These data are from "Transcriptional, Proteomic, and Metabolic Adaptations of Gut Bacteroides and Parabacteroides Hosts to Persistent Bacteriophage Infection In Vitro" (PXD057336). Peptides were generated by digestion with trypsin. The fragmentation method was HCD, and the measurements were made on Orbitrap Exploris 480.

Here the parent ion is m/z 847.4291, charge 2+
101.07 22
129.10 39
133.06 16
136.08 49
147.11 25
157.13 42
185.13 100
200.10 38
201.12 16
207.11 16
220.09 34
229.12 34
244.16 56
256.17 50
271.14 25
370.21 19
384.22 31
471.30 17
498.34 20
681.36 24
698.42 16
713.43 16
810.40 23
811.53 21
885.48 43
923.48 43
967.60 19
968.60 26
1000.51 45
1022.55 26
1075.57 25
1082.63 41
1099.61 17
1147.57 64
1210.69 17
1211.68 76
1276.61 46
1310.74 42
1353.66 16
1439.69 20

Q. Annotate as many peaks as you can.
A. 133.06 y1 +N; 220.09 y2 +S; 681.36 y6; 810.40 y7 +E; 923.48 y8 +L; 1022.55 y9 +V; 229.12 b2 +ID; 201.12 a2; 136.08 imm(Y)

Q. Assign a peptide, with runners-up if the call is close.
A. {"IDISNEVLEKLGYSN": 0.90}

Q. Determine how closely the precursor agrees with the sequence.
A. A theoretical m/z of 847.4358 puts the error at -7.9 ppm.

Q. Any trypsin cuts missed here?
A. After K10; 1 in total.

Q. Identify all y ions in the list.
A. y1, y2, y6, y7, y8 and y9.